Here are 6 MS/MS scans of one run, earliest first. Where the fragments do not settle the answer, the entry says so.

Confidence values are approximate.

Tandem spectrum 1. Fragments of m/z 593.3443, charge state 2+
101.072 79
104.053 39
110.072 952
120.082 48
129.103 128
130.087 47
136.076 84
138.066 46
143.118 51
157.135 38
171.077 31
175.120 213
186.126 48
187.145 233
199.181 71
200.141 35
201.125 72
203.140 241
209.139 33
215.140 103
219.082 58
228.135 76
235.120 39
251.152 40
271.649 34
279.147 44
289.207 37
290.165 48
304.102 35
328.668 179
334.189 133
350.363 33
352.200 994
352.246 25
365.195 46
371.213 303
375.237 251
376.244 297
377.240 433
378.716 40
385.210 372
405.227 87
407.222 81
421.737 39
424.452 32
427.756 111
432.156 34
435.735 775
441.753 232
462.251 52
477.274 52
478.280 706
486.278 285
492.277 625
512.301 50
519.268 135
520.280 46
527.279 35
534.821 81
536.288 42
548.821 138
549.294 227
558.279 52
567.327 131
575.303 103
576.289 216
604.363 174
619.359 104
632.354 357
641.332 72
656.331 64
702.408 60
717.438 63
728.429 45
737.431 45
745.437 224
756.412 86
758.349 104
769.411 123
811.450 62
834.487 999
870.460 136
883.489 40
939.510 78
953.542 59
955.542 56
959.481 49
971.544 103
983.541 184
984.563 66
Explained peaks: y2 (203.140) | y6 (567.327) | y8 (737.431) | y9 (834.487) | y10 (971.544) | y10++ (486.278) | b2 (215.140) | b3 (352.200) | b6 (619.359) | b7 (756.412) | b7++ (378.716) | b8++ (407.222) | b9 (870.460) | b9++ (435.735) | b10 (983.541) | b10++ (492.277) | b11++ (548.821) | b3-H2O (334.189) | a2 (187.145) | int GGI (228.135) | int HP (235.120) | int LH (251.152) | int AVHG (365.195) | int HPAV (405.227) | int PAVHG (462.251) | int PAVHGG (519.268) | Imm-H (110.072)
Candidate: TLHPAVHGGILA
Confidence: confident
Formula: C54H88N16O14 | Calculated mass: 1184.6666 Da | Share of listed intensity explained: 50% | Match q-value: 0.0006

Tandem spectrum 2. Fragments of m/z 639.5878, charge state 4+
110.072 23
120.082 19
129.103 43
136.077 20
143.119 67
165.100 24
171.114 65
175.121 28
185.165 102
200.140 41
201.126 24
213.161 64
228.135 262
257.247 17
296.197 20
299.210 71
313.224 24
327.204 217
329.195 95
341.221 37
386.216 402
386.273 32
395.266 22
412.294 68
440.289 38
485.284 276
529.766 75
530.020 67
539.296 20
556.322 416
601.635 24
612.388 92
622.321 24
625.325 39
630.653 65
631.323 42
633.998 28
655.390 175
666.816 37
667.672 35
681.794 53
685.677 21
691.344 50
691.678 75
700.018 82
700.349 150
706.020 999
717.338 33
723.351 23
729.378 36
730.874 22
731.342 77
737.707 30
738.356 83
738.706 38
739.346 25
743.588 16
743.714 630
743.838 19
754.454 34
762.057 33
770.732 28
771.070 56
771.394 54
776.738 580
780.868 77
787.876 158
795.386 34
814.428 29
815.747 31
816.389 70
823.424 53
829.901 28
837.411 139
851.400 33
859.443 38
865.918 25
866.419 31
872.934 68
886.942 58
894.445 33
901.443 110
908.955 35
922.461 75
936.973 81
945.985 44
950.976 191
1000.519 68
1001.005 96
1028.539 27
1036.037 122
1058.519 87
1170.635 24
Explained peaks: y1 (175.121) | y3 (329.195) | y3++ (165.100) | y4 (386.216) | y5 (485.284) | y6 (556.322) | y7 (655.390) | y8 (754.454) | y13++ (666.816) | y15++ (795.386) | y16++ (859.443) | y18+++ (630.653) | y20++ (1058.519) | y20+++ (706.020) | y21+++ (743.714) | y22+++ (776.738) | y23+++ (814.428) | b3 (228.135) | b4 (327.204) | b5 (440.289) | b17++ (901.443) | b18++ (950.976) | b20++ (1036.037) | y6-NH3 (539.296) | y18-NH3++ (936.973) | a3 (200.140) | a4 (299.210) | a5 (412.294) | int GI-CO (143.119) | int GI (171.114) | int IV-CO (185.165) | int IV (213.161)
Candidate: GGIVLPETAKEKPQEGEVVAVGPGR, carrying a calcium ion in place of two protons (+37.947 Da) at an undetermined site
Confidence: fairly confident

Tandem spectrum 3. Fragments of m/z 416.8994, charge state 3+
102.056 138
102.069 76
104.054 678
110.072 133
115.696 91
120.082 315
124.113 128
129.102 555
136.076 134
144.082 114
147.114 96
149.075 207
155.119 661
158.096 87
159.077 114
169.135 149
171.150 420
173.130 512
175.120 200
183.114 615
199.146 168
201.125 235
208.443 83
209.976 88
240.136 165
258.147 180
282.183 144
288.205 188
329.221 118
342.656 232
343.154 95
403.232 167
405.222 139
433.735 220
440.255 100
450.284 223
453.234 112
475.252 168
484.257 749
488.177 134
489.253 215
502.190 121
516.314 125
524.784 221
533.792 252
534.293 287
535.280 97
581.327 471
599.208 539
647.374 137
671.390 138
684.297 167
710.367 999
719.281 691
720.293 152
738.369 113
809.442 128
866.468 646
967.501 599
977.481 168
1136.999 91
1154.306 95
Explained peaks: y1 (147.114) | y3 (450.284) | y4 (581.327) | y5 (710.367) | y6 (809.442) | y6++ (405.222) | y7 (866.468) | y7++ (433.735) | y8 (967.501) | y8++ (484.257) | y9++ (533.792) | b2 (183.114) | b3 (282.183) | b5 (440.255) | y1-H2O (129.102) | y8-H2O++ (475.252) | y9-H2O++ (524.784) | a2 (155.119) | int TG (159.077) | int VV-CO (171.150) | int VT-CO (173.130) | int VV (199.146) | int VT (201.125) | int VTG-H2O (240.136) | int VTG (258.147) | Imm-E (102.056) | Imm-M (104.054) | Imm-F (120.082) | y9++ 13C (534.293)
Candidate: T[-18.0106]VVTGVEMFRK
Confidence: leaning

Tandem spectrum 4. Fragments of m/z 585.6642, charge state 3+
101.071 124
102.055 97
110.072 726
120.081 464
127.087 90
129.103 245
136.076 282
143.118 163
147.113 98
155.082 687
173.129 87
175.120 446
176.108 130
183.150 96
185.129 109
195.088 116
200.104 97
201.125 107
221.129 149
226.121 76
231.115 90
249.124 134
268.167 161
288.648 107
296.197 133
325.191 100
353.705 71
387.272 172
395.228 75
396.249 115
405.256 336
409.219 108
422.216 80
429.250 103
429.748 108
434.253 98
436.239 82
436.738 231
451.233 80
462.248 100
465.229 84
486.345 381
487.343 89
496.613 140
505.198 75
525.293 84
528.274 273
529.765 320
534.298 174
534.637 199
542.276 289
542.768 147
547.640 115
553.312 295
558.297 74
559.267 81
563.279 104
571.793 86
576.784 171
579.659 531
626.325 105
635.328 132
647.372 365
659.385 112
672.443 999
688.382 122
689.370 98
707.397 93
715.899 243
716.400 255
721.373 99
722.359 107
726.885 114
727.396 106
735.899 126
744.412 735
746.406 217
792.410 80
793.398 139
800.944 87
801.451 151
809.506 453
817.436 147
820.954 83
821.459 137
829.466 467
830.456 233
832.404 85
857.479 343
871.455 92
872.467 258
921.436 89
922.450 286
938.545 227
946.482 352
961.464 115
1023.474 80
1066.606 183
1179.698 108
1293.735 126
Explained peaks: y1 (175.120) | y3 (387.272) | y4 (486.345) | y6 (672.443) | y7 (809.506) | y7++ (405.256) | y8 (938.545) | y9 (1066.606) | y10 (1179.698) | y11 (1293.735) | y11++ (647.372) | y12++ (715.899) | y13++ (744.412) | y13+++ (496.613) | y14++ (800.944) | y15++ (829.466) | y15+++ (553.312) | b2 (155.082) | b3 (268.167) | b4 (325.191) | b5 (462.248) | b6++ (288.648) | b7 (689.370) | b8 (817.436) | b8++ (409.219) | b9 (946.482) | b10++ (542.276) | b12++ (635.328) | y7-H2O++ (396.249) | y9-NH3++ (525.293) | y12-NH3++ (707.397) | y13-NH3++ (735.899) | y15-NH3++ (820.954) | b6-NH3 (559.267) | b9-NH3++ (465.229) | b11-H2O++ (576.784) | b12-H2O++ (626.325) | a2 (127.087) | a5 (434.253) | precursor-H2O+++ (579.659) | int GH (195.088) | int IGHN (422.216) | Imm-Q (101.071) | Imm-E (102.055) | Imm-H (110.072) | y12++ 13C (716.400) | y14++ 13C (801.451) | y15-NH3++ 13C (821.459)
Candidate: PGIGHNLQEHSVVLVR
Confidence: confident
Formula: C77H127N25O22 | Calculated mass: 1753.9588 Da | Share of listed intensity explained: 60% | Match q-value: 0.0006

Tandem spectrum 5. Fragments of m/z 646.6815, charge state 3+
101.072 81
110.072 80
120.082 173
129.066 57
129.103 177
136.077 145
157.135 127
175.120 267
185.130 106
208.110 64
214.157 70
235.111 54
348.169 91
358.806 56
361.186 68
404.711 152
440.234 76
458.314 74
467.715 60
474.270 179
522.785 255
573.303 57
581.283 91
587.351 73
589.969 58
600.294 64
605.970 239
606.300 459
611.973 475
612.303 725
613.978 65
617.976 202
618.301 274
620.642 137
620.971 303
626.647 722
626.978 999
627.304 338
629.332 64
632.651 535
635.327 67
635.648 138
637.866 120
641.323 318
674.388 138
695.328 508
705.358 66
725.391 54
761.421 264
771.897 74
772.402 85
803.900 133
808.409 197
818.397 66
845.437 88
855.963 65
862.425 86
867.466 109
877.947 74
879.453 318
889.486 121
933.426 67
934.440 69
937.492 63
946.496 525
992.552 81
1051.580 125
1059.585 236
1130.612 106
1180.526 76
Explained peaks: y1 (175.120) | y3 (361.186) | y4 (474.270) | y5 (587.351) | y6 (674.388) | y7 (761.421) | y8 (889.486) | y9 (946.496) | y10 (1059.585) | y11 (1130.612) | b6 (581.283) | b7 (695.328) | b7++ (348.169) | b8 (808.409) | b8++ (404.711) | b9 (879.453) | b9++ (440.234) | b10 (992.552) | b9-NH3 (862.425) | Imm-Q (101.072) | Imm-H (110.072) | Imm-F (120.082)
Candidate: HAGPFANIAIGQSSIIADR
Confidence: confident
Formula: C85H136N26O26 | Calculated mass: 1937.0119 Da | Share of listed intensity explained: 31% | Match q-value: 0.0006

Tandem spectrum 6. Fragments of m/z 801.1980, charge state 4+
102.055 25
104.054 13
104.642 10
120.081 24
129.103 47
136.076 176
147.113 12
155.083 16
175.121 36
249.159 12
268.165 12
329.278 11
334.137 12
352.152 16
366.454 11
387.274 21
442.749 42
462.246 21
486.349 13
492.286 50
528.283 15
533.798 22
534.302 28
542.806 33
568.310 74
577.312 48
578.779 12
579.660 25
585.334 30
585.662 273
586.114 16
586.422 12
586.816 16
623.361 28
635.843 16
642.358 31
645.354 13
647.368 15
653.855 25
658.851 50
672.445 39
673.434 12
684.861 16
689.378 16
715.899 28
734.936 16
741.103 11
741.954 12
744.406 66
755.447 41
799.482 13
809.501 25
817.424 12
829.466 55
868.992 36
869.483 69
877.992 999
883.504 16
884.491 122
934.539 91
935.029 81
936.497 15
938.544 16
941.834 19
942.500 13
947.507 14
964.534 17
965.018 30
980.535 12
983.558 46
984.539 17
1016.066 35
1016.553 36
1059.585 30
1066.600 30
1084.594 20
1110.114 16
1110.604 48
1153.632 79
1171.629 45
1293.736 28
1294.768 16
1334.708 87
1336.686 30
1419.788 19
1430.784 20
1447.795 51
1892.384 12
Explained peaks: y1 (175.121) | y3 (387.274) | y4 (486.349) | y6 (672.445) | y7 (809.501) | y8 (938.544) | y9 (1066.600) | y9++ (533.798) | y11 (1293.736) | y11++ (647.368) | y12 (1430.784) | y12++ (715.899) | y13++ (744.406) | y14+++ (534.302) | y15++ (829.466) | y16++ (877.992) | y16+++ (585.662) | y17++ (934.539) | y17+++ (623.361) | y18++ (1016.066) | y19++ (1059.585) | y20++ (1110.114) | b5 (585.334) | b6 (642.358) | b7 (755.447) | b8 (884.491) | b8++ (442.749) | b9 (983.558) | b9++ (492.286) | b10 (1084.594) | b10++ (542.806) | b11 (1171.629) | b12 (1334.708) | b13 (1447.795) | y16-H2O++ (868.992) | y16-NH3++ (869.483) | b2-NH3++ (120.081) | b5-NH3 (568.310) | b11-H2O (1153.632) | b11-H2O++ (577.312) | b12-H2O++ (658.851) | a13 (1419.788) | int PG (155.083) | int IPG (268.165) | int TSY (352.152) | int PGIGH (462.246) | Imm-E (102.055) | Imm-Y (136.076)
Candidate: VRLTN[+0.9840]GIEVTSYIPGIGHNLQEHSVVLVR
Confidence: fairly confident
Formula: C142H233N41O43 | Calculated mass: 3200.7306 Da | Share of listed intensity explained: 81% | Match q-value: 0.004

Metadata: Material from Desulfofundulus sp. TPOSR was analysed. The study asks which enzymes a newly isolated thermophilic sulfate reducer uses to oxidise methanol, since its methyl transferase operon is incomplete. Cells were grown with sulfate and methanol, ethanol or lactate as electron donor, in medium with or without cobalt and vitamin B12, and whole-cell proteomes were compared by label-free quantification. Sample details: strain: TPOSR (DSM 110707); genome: GCF_011393055.1; material: cells; treatment: lactate (20 mM) as electron donor; time: mid-exponential phase. Cleavage enzyme: trypsin. The measurements used Orbitrap Exploris 480 as the mass spectrometer and HCD for fragmentation.